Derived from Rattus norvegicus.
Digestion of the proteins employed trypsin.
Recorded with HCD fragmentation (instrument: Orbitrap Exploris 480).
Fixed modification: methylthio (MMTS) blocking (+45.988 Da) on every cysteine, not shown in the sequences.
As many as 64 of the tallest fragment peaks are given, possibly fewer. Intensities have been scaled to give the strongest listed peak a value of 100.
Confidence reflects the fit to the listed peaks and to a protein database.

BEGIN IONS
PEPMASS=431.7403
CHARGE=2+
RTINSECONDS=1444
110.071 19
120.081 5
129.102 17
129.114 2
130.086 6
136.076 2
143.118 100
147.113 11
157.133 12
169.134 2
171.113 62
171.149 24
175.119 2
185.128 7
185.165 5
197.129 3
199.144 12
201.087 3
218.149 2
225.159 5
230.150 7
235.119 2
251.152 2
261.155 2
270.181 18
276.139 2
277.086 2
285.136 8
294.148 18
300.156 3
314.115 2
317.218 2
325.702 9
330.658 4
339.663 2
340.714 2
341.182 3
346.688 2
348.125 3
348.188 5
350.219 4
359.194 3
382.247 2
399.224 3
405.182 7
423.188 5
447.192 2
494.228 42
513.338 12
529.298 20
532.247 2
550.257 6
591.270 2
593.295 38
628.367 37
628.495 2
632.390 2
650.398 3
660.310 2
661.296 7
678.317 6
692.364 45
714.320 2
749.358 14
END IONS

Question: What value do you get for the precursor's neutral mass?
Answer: Subtract 1.00728 from the m/z and multiply the result by 2: 861.466 Da.

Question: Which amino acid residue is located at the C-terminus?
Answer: K = lysine.

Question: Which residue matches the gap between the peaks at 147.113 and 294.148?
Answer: The difference is 147.035, which corresponds to methionine (M) with oxidation, residue mass 147.035.

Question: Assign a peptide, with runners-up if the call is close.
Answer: AVVVAEM(ox)K (very strong)

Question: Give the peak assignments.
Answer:
| m/z | ion |
|---|---|
| 129.102 | y1-H2O |
| 130.086 | y1-NH3 |
| 143.118 | a2 |
| 147.113 | y1 |
| 171.113 | b2 |
| 171.149 | int VV-CO |
| 199.144 | int VV |
| 201.087 | int AE |
| 230.150 | y2-CH4SO |
| 270.181 | b3 |
| 276.139 | y2-H2O |
| 277.086 | int EM(ox) |
| 294.148 | y2 |
| 300.156 | int VAE |
| 346.688 | y6^2 |
| 348.125 | int AEM(ox) |
| 359.194 | y3-CH4SO |
| 399.224 | int VVAE |
| 405.182 | y3-H2O |
| 423.188 | y3 |
| 447.192 | int VAEM(ox) |
| 494.228 | y4 |
| 529.298 | y5-CH4SO |
| 593.295 | y5 |
| 628.367 | y6-CH4SO |
| 692.364 | y6 |

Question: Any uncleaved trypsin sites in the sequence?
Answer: No missed cleavages.

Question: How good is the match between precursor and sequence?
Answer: Error +3.5 ppm vs. calculated m/z 431.7388.

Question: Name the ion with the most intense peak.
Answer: The ion a2 gives the peak at m/z 143.118; it corresponds to the first 2 residues (AV), charge 1+, minus CO.